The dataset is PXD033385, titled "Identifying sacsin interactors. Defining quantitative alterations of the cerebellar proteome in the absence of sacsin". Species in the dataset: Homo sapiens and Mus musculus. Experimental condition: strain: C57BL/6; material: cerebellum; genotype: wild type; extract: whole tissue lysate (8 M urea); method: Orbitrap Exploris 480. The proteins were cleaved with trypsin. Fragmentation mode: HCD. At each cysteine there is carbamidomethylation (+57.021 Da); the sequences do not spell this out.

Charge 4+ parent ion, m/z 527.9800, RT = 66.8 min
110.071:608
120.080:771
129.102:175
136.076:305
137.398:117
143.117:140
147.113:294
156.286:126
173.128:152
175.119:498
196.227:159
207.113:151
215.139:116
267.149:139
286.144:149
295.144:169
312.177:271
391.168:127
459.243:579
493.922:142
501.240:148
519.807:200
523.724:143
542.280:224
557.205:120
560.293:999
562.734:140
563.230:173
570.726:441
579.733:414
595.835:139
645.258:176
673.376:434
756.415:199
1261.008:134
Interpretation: PSQMEHAM[Oxidation]ETMM[Oxidation]LTFHR - about even, 55%; or PSQMEHAM[Oxidation]ETM[Oxidation]MLTFHR - less likely, 25%; or PSQMEHAMETM[Oxidation]M[Oxidation]LTFHR - less likely, 5%; or PSQM[Oxidation]EHAMETMM[Oxidation]LTFHR - less likely, 5%
The peaks do not settle the modification site.
Source protein: Protein S100-A10 (S100a10, P08207)
Residues: 2-18
Protein's organism: Mus musculus
Observed mass: 2107.891 Da
Peak assignments for the first candidate: 110.071 [immonium H], 120.080 [immonium F], 175.119 [y1], 215.139 [internal-LT], 295.144 [b3-H2O], 312.177 [y2], 391.168 [b7++], 459.243 [y3], 523.724 [parent-NH3++++], 542.280 [y4-H2O], 560.293 [y4], 570.726 [b10-H2O++], 579.733 [b10++], 645.258 [b11++], 673.376 [y5], 756.415 [y6-CH4SO]